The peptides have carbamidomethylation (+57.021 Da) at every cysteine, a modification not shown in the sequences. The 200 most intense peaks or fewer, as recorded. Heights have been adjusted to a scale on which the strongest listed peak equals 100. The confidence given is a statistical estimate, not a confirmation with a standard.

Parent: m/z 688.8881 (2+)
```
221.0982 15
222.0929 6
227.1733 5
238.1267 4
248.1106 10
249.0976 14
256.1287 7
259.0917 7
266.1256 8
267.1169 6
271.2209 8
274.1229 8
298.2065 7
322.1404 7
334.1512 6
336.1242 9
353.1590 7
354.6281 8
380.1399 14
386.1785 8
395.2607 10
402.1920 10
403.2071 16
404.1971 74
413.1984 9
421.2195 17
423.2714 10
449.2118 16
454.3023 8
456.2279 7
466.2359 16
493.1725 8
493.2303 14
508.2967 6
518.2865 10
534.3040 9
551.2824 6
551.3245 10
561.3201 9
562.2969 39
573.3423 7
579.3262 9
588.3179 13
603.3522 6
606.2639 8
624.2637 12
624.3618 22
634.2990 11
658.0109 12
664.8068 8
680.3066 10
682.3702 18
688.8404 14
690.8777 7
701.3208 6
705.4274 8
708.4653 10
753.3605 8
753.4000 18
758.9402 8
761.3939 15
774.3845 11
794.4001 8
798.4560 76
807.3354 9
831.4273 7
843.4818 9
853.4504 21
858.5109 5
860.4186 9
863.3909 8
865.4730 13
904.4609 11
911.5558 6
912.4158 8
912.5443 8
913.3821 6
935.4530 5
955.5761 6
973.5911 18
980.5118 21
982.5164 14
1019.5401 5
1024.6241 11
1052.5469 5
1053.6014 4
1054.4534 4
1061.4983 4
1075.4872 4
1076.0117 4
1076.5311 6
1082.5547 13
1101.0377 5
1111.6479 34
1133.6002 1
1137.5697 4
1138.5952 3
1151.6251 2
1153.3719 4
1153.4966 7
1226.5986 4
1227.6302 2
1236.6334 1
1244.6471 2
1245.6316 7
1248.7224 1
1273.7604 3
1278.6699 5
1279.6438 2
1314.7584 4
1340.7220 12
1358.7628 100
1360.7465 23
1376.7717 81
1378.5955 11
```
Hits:
#1 QHSIIPLALPCK 0.99
PTMs: only the fixed ones
Calculated mass: 1375.7646 Da
Matched intensity: 31%
Protein match: Tensin-1 (TNS1, Q9HBL0)
Residues: 1660-1671
Taxon: Homo sapiens
Measured neutral mass: 1375.762 Da
Order not fixed by the main ion series: P6-L7, A8-L9, P10-K12
Peak assignments: precursor (1376.77), y7 (798.46), y3 (404.20), b5-NH3 (562.30), y10 (1111.65), b9 (973.59), b4-NH3 (449.21), b2-NH3 (249.10), y5 (588.32), y9 (1024.62), b5 (579.33), b5-H2O (561.32), b8-NH3 (843.48), b2 (266.13), b3 (353.16), b9-H2O (955.58), y11 (1248.72)

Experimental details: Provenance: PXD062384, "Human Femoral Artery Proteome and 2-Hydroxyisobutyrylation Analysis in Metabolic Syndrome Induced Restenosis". The biological source of the sample is Homo sapiens. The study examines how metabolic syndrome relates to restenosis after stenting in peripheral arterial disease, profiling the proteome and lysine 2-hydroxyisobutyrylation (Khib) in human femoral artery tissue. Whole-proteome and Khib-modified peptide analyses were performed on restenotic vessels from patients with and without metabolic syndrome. The peptides come from proteins digested with trypsin. MS/MS acquired on timsTOF Pro. Charge deconvolution was applied to those fragments whose charge was readable.